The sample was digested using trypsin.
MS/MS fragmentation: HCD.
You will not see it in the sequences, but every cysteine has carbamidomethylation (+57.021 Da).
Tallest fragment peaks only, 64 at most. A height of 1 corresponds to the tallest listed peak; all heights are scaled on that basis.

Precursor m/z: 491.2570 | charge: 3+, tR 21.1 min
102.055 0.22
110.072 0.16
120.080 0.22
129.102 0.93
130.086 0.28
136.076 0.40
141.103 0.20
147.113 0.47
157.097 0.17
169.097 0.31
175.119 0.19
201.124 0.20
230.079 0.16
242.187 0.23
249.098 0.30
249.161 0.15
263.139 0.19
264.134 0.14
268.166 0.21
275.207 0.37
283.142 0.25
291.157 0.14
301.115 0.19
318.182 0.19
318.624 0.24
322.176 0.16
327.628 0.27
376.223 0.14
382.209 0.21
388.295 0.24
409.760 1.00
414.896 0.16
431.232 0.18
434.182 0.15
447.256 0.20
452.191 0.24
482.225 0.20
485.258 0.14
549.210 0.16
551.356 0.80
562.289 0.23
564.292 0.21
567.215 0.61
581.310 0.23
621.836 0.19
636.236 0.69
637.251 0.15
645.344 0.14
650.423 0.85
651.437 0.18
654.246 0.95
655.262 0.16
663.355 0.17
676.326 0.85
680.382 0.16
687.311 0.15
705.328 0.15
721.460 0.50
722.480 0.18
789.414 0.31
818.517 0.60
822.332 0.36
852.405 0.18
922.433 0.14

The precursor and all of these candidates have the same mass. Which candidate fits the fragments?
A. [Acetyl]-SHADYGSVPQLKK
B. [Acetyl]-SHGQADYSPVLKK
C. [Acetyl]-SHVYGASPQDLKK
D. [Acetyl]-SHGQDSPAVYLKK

Choose D, [Acetyl]-SHGQDSPAVYLKK. Count of matched b and y ions: 3 for A, 4 for B, 3 for C and 13 for D.

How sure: 99%
Marked peaks: a(1) at 102.055 | imm H at 110.072 | y(1)-H2O at 129.102 | y(1)-NH3 at 130.086 | imm Y at 136.076 | internal-PA-CO at 141.103 | y(1) at 147.113 | internal-PA at 169.097 | internal-LK at 242.187 | b(2)-H2O at 249.098 | internal-VY at 263.139 | internal-PAV at 268.166 | y(2) at 275.207 | internal-GQD at 301.115 | b(6)-H2O^2+ at 318.624 | b(6)^2+ at 327.628 | internal-VYL at 376.223 | y(3) at 388.295 | y(7)^2+ at 409.760 | internal-PAVY at 431.232 | b(4)-H2O at 434.182 | b(4) at 452.191 | precursor-H2O^3+ at 485.258 | b(5)-H2O at 549.210 | y(4) at 551.356 | b(5) at 567.215 | b(6)-H2O at 636.236 | y(5) at 650.423 | b(6) at 654.246 | y(6) at 721.460 | y(7) at 818.517 | b(8) at 822.332